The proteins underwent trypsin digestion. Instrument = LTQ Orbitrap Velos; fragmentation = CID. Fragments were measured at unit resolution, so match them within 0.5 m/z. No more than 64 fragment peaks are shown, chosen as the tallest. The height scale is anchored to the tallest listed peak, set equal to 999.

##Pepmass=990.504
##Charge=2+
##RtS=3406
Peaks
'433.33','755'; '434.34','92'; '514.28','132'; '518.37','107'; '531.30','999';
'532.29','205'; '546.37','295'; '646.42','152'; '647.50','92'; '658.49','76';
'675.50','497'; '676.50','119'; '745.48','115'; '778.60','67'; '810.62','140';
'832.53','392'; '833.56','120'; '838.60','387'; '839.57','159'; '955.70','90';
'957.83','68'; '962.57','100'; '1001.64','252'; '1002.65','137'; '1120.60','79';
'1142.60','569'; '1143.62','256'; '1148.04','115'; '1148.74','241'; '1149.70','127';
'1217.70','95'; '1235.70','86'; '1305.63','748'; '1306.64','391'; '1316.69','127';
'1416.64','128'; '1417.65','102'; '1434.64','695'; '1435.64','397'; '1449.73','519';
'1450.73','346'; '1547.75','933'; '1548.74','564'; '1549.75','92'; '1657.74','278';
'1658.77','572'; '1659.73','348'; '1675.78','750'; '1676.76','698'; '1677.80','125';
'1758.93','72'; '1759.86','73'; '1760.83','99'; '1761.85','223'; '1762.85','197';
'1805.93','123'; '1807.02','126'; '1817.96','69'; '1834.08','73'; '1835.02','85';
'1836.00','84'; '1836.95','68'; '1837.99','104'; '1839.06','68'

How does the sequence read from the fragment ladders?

Precursor: m/z 990.504; charge: 2+; neutral mass: 1978.993 Da.

y ladder, starting at 19.018 for water plus a proton, read from the C-terminus:
y ion 531.30: +512.28 = a gap, not read here
y ion 646.42: +115.12 = D
y ion 745.48: +99.06 = V
y ion 832.53: +87.05 = S
y ion 1142.60: +310.07 = a gap that may be F + Y, or M(+15.99) + Y (this step gives no order)
y ion 1305.63: +163.03 = Y
y ion 1434.64: +129.01 = E
y ion 1547.75: +113.11 = L/I
What is left from the last y ion to MH+: 432.25 = Q with the terminal +304.21

For the b series, read from the N-terminus and start from a proton (1.007):
b1 433.33: +432.32 = Q with the terminal +304.21
b2 546.37: +113.04 = L/I
b3 675.50: +129.13 = E
b4 838.60: +163.10 = Y
b5 1001.64: +163.04 = Y
b6 1148.74: +147.10 = F
b7 1235.70: +86.96 = S
b9 1449.73: +214.03 = a gap that may be D + V, or L/I + T (this step gives no order)
b ion 1805.93: +356.20 = a gap, not read here
From the last b ion to the whole peptide (MH+, less water): 156.06 = R

Combined: [iTRAQ8plex]-QLEYYFSVD[356.20 Da]R. These steps give only the mass of each gap. L = Leu or Ile.

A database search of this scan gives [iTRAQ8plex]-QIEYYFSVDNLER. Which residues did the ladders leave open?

356.20 Da is NLE, whose residues add up to 356.170.
Peptide mass: 1978.994 Da (calculated).

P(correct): 99%
Fragment assignments:
433.33: b1
434.34: b1+i
514.28: y4-NH3
518.37: a2
531.30: y4
532.29: y4+i
546.37: b2
646.42: y5
658.49: b3-NH3
675.50: b3
676.50: b3+i
745.48: y6
832.53: y7
833.56: y7+i
838.60: b4
839.57: b4+i
962.57: y8-NH3
1001.64: b5
1002.65: b5+i
1120.60: a6
1142.60: y9
1143.62: y9+i
1148.74: b6
1149.70: b6+i
1217.70: b7-H2O
1235.70: b7
1305.63: y10
1306.64: y10+i
1316.69: b8-H2O
1416.64: y11-H2O
1434.64: y11
1435.64: y11+i
1449.73: b9
1450.73: b9+i
1547.75: y12
1548.74: y12+i
1658.77: b11-H2O
1659.73: b11-H2O+i
1805.93: b12
1807.02: b12+i